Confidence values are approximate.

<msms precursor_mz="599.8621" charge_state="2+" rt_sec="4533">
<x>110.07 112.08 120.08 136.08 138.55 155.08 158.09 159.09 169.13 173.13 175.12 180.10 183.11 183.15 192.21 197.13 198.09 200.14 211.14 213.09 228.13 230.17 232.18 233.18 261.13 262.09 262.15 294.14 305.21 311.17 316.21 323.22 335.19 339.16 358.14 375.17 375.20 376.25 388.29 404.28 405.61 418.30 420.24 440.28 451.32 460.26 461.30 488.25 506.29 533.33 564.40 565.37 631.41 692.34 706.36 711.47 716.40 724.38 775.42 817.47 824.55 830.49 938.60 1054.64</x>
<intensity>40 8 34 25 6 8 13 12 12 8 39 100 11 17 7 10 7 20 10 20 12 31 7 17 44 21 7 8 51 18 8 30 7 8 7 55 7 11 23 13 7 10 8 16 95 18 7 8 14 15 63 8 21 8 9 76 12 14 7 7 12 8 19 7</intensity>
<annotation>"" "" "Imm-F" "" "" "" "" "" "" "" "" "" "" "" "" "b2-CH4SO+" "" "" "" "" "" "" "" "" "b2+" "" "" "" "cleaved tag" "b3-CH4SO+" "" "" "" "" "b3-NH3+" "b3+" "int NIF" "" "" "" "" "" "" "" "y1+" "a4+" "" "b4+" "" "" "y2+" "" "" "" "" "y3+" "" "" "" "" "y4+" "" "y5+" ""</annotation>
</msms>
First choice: LM[Oxidation]NIFLK[TMTpro], probability 99%
Modifications: oxidation on M2 and a TMTpro tag on K7; Elemental formula: C50[13C]7H96N10[15N]2O13S; Theoretical neutral mass: 1197.7116 Da; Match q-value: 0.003; Organism: Homo sapiens; Observed mass: 1197.710 Da; Order not shown by the fragments: L1-M2

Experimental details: Material from Homo sapiens was analysed. Proteins were digested with trypsin. Acquisition: HCD on Orbitrap Exploris 480.